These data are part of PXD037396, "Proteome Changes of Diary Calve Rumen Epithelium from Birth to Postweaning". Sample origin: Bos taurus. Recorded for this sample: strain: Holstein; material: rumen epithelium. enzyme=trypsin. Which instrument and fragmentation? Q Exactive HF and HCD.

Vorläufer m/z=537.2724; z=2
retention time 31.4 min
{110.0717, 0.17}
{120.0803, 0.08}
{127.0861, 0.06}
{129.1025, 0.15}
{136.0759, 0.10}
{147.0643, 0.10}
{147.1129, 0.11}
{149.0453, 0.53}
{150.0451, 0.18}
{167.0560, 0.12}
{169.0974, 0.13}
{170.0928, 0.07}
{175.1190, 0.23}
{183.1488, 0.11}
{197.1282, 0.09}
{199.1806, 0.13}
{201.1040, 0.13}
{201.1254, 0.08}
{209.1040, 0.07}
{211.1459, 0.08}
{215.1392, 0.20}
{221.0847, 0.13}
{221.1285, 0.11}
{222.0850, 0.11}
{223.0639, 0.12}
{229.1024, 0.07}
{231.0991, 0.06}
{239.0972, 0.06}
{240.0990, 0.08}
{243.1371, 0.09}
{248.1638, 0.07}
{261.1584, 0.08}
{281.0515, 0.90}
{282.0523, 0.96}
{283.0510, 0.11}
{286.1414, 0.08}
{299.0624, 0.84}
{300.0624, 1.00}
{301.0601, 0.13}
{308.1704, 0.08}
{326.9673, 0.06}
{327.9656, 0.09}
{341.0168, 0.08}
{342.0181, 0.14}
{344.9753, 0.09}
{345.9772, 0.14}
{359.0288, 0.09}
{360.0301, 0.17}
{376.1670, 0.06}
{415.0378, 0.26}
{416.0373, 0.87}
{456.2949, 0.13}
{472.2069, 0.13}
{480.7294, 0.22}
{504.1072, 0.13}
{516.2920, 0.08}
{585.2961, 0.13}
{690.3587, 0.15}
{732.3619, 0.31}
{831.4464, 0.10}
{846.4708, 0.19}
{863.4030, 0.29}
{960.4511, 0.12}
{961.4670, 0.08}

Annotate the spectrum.
175.1190 is y1 +R; 472.2069 is y3 +HC(+57.02); 585.2961 is y4 +L; 732.3619 is y5 +F; 863.4030 is y6 +M; 960.4511 is y7 +P; 480.7294 is y7 2+; 211.1459 is b2 +LP; 183.1488 is a2; 110.0717 is H immonium; 120.0803 is F immonium

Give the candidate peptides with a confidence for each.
{"LPMFLHC(+57.02)R": 0.99}

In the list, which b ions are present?
b2.

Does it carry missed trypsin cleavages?
Missed cleavages: none.